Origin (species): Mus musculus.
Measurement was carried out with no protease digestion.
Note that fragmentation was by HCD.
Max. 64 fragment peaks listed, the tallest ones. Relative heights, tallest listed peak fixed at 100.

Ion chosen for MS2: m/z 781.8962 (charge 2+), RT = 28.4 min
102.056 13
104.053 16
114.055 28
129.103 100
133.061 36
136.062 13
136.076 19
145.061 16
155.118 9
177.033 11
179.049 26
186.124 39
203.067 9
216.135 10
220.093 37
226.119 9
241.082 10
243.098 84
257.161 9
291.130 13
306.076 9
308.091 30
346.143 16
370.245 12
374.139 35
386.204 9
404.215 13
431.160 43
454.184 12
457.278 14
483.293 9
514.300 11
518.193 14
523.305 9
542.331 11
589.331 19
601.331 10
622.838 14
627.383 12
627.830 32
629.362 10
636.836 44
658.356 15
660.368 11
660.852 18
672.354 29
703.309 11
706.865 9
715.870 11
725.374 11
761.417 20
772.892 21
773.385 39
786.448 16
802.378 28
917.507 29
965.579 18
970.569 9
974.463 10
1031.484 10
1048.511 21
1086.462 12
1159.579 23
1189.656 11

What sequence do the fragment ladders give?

Precursor m/z 781.8962 at 2+ works out to 1561.778 Da neutral mass.

y series (read from the C-terminus; start 19.018, water plus a proton):
y1 133.061: +114.043 = N
y2 220.093: +87.032 = S
y3 291.130: +71.037 = A
y4 404.215: +113.085 = L/I
y6 589.331: +185.116 = a gap that may be G + K (this step gives no order)
y7 660.368: +71.037 = A
y8 761.417: +101.049 = T
y 917.507: +156.090 = a gap that may be R, or G + V (this step gives no order)
y 1189.656: +272.149 = a stretch that the mass alone does not identify
Remainder from the last y ion to MH+: 373.13 = a stretch that the mass alone does not identify

b series, N-terminal end first, starting from the mass of a proton (1.007):
b1 114.055: +113.048 = A with the terminal +42.01
b2 243.098: +129.043 = E
b3 374.139: +131.041 = M
b4 431.160: +57.021 = G
b5 518.193: +87.033 = S
b7 703.309: +185.116 = a gap that may be G + K (this step gives no order)
b8 802.378: +99.069 = V
b10 974.463: +172.085 = a gap that may be A + T (this step gives no order)
b11 1031.484: +57.021 = G
b12 1159.579: +128.095 = K

Between the cleavages of b 518.193 and y 917.507, by the precursor mass: 128.09 = K
Between the cleavages of b 703.309 and y 917.507, by the precursor mass: 57.02 = G

The peptide comes out as [+42.0106]-AEMGSKGVTAGKIASN, calculated mass 1561.777 Da. Note that the steps do not separate L from I.

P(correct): 0.99
Peak assignments: E immonium 102.06 | M immonium 104.05 | b1 114.06 | y1 133.06 | internal GS 145.06 | internal KG 186.12 | y2-NH3 203.07 | internal SK 216.14 | y2 220.09 | b2 243.10 | internal AGK 257.16 | y3 291.13 | a3 346.14 | internal AGKI 370.25 | b3 374.14 | y4-H2O 386.20 | y4 404.22 | b4 431.16 | y5-H2O 514.30 | b5 518.19 | y11^2+ 523.31 | y6 589.33 | b13-H2O^2+ 627.83 | b13^2+ 636.84 | y7 660.37 | y14^2+ 660.85 | b14^2+ 672.35 | b7 703.31 | b15-H2O^2+ 706.87 | b15^2+ 715.87 | y15^2+ 725.37 | y8 761.42 | precursor-H2O^2+ 772.89 | precursor-NH3^2+ 773.39 | b8 802.38 | y10 917.51 | b10 974.46 | b11 1031.48 | b12 1159.58 | y13 1189.66